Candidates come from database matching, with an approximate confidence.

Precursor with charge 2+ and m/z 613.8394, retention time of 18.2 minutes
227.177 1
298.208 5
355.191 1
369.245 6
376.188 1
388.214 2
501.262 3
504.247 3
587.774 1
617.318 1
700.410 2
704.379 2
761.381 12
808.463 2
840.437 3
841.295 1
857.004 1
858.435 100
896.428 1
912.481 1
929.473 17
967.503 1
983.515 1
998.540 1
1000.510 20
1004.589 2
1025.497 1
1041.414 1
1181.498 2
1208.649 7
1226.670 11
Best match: LLAAPGSIQSNR, probability 99%
Chemical formula: C52H91N17O17
Monoisotopic mass: 1225.6779 Da
Mass error: -11.1 ppm
Protein: Amine oxidase (PDIGIT_LOCUS6462, A0A9W4XIQ2)
Residues: 548-559
Residues the ladder does not order: G6-I8, S10-R12
Assigned peaks: y8 = 858.435; y10 = 1000.510; y9 = 929.473; y7 = 761.381; parent = 1226.670; b4 = 369.245; b3 = 298.208; y8-H2O = 840.437; y4 = 504.247; b2 = 227.177; y3 = 376.188; PGSI internal = 355.191

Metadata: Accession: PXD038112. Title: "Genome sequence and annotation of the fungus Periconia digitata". The sample material stems from Periconia digitata. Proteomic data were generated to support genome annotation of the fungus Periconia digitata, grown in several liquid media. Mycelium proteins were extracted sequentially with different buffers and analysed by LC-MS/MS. Sample details: strain: Y3 (CNCM I-4278); material: mycelium. The protease here was trypsin. Instrument = timsTOF Pro.